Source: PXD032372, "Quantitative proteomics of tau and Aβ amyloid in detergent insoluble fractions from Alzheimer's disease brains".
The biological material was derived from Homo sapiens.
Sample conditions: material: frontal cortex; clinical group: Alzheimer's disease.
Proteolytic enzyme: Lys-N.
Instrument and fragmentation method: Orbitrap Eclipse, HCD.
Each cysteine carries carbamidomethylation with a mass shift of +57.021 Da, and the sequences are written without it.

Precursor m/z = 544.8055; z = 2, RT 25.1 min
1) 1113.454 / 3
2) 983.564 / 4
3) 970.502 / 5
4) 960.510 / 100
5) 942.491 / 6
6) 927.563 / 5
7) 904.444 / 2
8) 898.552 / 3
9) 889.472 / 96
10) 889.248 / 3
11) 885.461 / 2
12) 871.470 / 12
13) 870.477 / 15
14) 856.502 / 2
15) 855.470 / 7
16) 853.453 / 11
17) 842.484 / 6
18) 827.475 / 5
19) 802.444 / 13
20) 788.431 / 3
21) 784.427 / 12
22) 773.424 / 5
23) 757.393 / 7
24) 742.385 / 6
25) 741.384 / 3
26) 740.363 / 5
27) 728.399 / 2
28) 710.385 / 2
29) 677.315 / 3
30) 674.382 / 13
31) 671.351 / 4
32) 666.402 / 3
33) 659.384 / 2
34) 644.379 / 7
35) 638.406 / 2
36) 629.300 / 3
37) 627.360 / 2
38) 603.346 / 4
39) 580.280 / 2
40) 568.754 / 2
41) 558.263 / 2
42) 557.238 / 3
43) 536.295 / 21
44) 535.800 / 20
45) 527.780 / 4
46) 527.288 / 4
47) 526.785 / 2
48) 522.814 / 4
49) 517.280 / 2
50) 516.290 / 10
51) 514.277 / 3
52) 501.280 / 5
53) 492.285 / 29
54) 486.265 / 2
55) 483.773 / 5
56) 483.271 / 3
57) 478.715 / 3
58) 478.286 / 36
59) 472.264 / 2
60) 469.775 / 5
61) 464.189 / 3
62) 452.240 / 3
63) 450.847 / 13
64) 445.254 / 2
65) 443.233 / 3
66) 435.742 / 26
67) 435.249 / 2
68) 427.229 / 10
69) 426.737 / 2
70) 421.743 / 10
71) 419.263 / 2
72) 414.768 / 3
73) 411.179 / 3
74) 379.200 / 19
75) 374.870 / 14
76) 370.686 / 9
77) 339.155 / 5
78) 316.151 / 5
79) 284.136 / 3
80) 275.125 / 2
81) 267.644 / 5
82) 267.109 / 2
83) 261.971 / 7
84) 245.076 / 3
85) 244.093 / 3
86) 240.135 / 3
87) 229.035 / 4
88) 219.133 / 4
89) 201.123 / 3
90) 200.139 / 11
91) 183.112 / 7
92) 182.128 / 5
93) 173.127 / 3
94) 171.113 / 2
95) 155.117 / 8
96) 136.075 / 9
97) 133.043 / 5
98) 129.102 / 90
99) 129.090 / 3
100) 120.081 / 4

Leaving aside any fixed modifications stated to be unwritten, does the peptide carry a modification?
No modifications to list.

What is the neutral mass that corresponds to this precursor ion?
1087.596 Da; that is (m/z − 1.00728) times 2.

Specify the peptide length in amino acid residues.
It contains 10 residues.

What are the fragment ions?
b2-H2O	182.128
b2-NH3	183.112
b2	200.139
y2-H2O	201.123
y2	219.133
b7-NH3^2+	370.686
b7^2+	379.200
b8-H2O^2+	426.737
b8-NH3^2+	427.229
b8^2+	435.742
internal SQAR	443.233
b9-NH3^2+	483.773
b5	486.265
b9^2+	492.285
precursor-H2O^2+	535.800
precursor-NH3^2+	536.295
y5	603.346
y6	674.382
b7-NH3	740.363
b7	757.393
y7-H2O	784.427
y7	802.444
a8	842.484
b8-NH3	853.453
b8	870.477
y8	889.472
y9-H2O	942.491
y9	960.510
b9	983.564

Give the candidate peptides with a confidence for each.
KASQARDLLS (99%)

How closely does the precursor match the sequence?
The expected m/z is 544.8066, making the error -1.9 ppm.

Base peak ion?
Ion: y9. m/z: 960.510. Corresponds to the last 9 residues (ASQARDLLS), charge 1+.

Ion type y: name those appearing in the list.
y2, y5, y6, y7, y8 and y9.

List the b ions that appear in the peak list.
b2, b5, b7, b8 and b9.